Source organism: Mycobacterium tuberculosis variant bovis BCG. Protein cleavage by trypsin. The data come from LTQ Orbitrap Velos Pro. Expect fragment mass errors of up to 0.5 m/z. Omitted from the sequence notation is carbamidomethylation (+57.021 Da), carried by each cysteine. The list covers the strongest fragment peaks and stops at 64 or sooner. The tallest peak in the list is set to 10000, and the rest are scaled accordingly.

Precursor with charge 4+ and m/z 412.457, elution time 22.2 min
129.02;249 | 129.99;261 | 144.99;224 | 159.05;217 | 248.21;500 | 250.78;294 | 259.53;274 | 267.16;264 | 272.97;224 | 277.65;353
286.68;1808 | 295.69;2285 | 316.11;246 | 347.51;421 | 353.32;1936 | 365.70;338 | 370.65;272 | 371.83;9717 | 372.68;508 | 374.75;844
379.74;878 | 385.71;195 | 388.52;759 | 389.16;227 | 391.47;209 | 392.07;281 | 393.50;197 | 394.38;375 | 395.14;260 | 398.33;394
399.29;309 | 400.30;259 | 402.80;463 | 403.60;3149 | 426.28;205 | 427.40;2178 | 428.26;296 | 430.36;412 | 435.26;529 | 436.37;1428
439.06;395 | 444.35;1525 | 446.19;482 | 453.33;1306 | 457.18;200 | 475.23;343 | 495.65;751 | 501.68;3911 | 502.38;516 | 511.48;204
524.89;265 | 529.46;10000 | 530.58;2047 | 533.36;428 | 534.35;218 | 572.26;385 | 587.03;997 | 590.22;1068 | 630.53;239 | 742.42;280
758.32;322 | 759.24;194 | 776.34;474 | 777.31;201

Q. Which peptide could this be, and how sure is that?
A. GSKDSDWEPVKEAAK - 99%

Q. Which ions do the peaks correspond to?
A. 742.42 = y7+ | 371.83 = y7++ | 436.37 = y8++ | 529.46 = y9++ | 353.32 = y9+++ | 587.03 = y10++ | 144.99 = b2+ | 475.23 = b5+ | 590.22 = b6+ | 295.69 = b6++ | 776.34 = b7+ | 453.33 = b8++ | 427.40 = y8-H2O++ | 572.26 = b6-H2O+ | 379.74 = b7-H2O++ | 444.35 = b8-H2O++ | 501.68 = b9++ or y13+++ | 159.05 = immonium W | 777.31 = b7+ isotope